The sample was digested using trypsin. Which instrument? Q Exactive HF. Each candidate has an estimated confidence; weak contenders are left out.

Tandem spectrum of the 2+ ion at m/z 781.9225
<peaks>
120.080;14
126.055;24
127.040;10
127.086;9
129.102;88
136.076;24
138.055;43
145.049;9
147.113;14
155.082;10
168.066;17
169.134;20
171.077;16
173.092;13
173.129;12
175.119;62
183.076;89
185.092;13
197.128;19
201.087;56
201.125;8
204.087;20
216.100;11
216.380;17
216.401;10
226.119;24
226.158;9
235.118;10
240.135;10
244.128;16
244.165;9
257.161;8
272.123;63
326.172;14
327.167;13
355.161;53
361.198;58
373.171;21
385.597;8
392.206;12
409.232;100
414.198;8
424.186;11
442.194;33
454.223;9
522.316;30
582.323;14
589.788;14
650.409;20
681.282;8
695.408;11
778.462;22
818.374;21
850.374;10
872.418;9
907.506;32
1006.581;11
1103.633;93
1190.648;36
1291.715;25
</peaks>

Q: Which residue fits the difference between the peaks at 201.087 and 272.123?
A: The gap comes to 71.036. The residue that fits is alanine (A), residue mass 71.037.

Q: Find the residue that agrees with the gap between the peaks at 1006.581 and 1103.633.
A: Here the gap is 97.052, a match for proline (P) with its residue mass of 97.053.

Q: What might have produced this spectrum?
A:
1. [+42.0106]-SAATSPVEQKLPHR - 90%

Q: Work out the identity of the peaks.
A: 409.232 y3, 1103.633 y9, 183.076 b2-H2O, 272.123 b3, 175.119 y1, 201.087 b2, 355.161 b4-H2O, 442.194 b5-H2O, 907.506 y7, 522.316 y4, 1291.715 y11, 778.462 y6, 373.171 b4, 169.134 int PV-CO, 650.409 y5, 197.128 int PV, 244.128 a3, 582.323 int PVEQK, 326.172 int PVE, 173.092 a2, 185.092 int SP, 392.206 y3-NH3, 695.408 int PVEQKL, 1006.581 y8, 235.118 int PH, 257.161 int QK